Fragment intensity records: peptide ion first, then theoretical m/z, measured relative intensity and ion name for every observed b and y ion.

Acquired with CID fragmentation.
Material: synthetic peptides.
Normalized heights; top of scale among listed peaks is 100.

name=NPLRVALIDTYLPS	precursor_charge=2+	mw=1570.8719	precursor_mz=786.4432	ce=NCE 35
#m/z;int;label
316.187;7;y3+
325.187;1;b3+
439.285;2;b8++
479.250;1;y4+
481.288;2;b4+
496.798;1;b9++
547.322;3;b10++
580.298;5;y5+
580.357;5;b5+
624.353;2;y11++
628.854;45;b11++
651.394;9;b6+
680.895;1;y12++
685.396;55;b12++
695.325;13;y6+
729.422;2;y13++
733.922;14;b13++
764.478;11;b7+
808.409;4;y7+
877.562;54;b8+
921.493;4;y8+
992.530;10;y9+
992.589;10;b9+
1091.598;1;y10+
1093.636;5;b10+
1247.699;2;y11+
1256.700;26;b11+
1360.783;1;y12+
1369.784;100;b12+
END

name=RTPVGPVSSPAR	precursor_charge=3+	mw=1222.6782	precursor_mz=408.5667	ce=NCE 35
#m/z;int;label
123.582;1;y2++
129.582;3;b2++
172.108;4;y3++
175.119;4;y1+
178.108;1;b3++
215.624;6;y4++
246.156;2;y2+
256.153;3;b5++
258.156;2;b2+
259.140;12;y5++
304.679;63;b6++
343.209;38;y3+
354.214;93;b7++
355.209;35;b3+
357.201;50;y7++
385.711;45;y8++
397.730;84;b8++
430.241;39;y4+
435.246;1;y9++
441.246;13;b9++
454.277;29;b4+
483.772;3;y10++
489.772;4;b10++
511.299;41;b5+
517.273;100;y5+
525.291;2;b11++
534.296;1;y11++
608.352;1;b6+
616.341;11;y6+
707.420;12;b7+
713.394;1;y7+
770.416;1;y8+
794.452;2;b8+
869.484;1;y9+
881.484;1;b9+
978.537;1;b10+
END

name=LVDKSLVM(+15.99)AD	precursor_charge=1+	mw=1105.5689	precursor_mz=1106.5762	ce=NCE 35
#m/z;int;label
328.187;1;b3+
352.117;1;y3+
451.186;3;y4+
456.282;5;b4+
543.314;20;b5+
564.270;1;y5+
651.302;6;y6+
656.398;26;b6+
755.466;100;b7+
779.397;11;y7+
894.424;17;y8+
902.502;42;b8+
973.539;97;b9+
993.492;1;y9+
END

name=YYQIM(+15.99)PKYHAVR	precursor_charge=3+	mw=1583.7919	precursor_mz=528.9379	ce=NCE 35
#m/z;int;label
173.116;1;y3++
175.119;1;y1+
241.645;1;y4++
274.187;1;y2+
323.177;1;y5++
327.134;9;b2+
345.224;1;y3+
387.224;1;y6++
435.751;8;y7++
455.193;5;b3+
482.283;1;y4+
509.269;7;y8++
552.265;1;b8++
565.811;21;y9++
568.277;1;b4+
629.840;100;y10++
645.347;1;y5+
656.313;1;b10++
705.847;1;b11++
711.372;23;y11++
715.312;1;b5+
773.442;1;y6+
812.365;1;b6+
870.494;3;y7+
940.460;1;b7+
1017.530;1;y8+
1103.523;1;b8+
END

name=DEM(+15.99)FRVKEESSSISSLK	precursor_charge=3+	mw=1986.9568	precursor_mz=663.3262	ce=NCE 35
#m/z;int;label
245.077;14;b2+
260.197;6;y2+
274.176;1;y5++
347.229;8;y3+
348.145;2;b5++
361.208;2;y7++
392.112;11;b3+
404.724;5;y8++
434.261;24;y4+
461.726;8;b7++
469.245;8;y9++
526.247;34;b8++
533.767;10;y10++
539.181;6;b4+
547.345;23;y5+
590.769;51;b9++
597.814;45;y11++
634.285;73;b10++
634.377;73;y6+
647.348;22;y12++
677.801;6;b11++
695.282;29;b5+
721.317;57;b12++
721.409;57;y7+
725.399;26;y13++
777.859;11;b13++
794.350;47;b6+
798.933;57;y14++
808.441;100;y8+
821.375;9;b14++
864.891;19;b15++
872.451;63;y15++
921.433;30;b16++
922.445;40;b7+
937.484;50;y9+
1051.488;6;b8+
1066.526;38;y10+
1180.530;5;b9+
1194.621;2;y11+
1267.562;1;b10+
1293.690;1;y12+
1354.594;1;b11+
1441.626;1;b12+
1449.791;1;y13+
1554.710;1;b13+
END